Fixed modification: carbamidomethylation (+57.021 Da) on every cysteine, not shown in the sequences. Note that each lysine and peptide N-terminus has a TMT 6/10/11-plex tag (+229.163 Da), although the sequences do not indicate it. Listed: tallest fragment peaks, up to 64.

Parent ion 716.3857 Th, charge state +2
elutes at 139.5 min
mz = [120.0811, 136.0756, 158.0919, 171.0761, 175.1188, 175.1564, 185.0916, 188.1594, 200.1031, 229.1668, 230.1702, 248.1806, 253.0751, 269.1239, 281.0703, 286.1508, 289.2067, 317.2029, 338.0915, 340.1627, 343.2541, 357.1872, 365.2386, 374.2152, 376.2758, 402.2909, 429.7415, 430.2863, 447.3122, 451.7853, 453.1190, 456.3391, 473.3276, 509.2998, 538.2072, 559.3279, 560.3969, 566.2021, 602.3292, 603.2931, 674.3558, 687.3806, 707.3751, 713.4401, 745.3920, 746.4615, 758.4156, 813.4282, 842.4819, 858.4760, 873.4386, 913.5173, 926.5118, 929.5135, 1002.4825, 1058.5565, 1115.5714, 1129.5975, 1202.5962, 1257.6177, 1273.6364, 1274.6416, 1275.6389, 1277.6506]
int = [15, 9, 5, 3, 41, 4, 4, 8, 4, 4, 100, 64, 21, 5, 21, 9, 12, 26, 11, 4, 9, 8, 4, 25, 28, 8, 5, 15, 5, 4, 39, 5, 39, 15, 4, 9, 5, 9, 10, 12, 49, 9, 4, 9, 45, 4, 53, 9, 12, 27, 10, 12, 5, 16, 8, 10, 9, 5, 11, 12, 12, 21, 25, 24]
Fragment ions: 175.1188 y1, 374.2152 y3, 687.3806 y6, 758.4156 y7, 873.4386 y8, 1002.4825 y9, 1115.5714 y10, 317.2029 b1, 430.2863 b2, 559.3279 b3, 674.3558 b4, 745.3920 b5, 858.4760 b6, 929.5135 b7, 1058.5565 b8, 1129.5975 b9, 158.0919 y1-NH3, 286.1508 y2-NH3, 357.1872 y3-NH3, 289.2067 a1, 402.2909 a2, 707.3751 precursor-H2O(2+), 230.1702 intact tag
Best hit: SLEDALAEAQR
Probability: 0.99
Could also be: nothing close
PTMs: only the fixed ones
Formula: C57[13C]4H103N16[15N]O22
Monoisotopic mass: 1430.7568 Da
Precursor error: +0.0 ppm
Explained intensity: 49%
Protein: Structural maintenance of chromosomes protein 2 (SMC2, O95347)
Protein positions: 298-308
Protein's organism: Homo sapiens

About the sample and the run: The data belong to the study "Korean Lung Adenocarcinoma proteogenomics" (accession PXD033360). Source organism: Homo sapiens. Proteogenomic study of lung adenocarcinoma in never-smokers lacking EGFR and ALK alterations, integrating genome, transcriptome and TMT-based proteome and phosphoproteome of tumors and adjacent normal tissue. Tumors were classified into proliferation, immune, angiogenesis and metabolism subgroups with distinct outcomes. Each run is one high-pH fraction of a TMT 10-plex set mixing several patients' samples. Recorded for this sample: material: lung tissue; clinical group: never-smoker lung adenocarcinoma without EGFR or ALK alteration; extract: tryptic peptides, high-pH reversed-phase fraction, global proteome; fraction: 2. The protease here was trypsin. The instrument in this experiment was Q Exactive; ions were fragmented by HCD.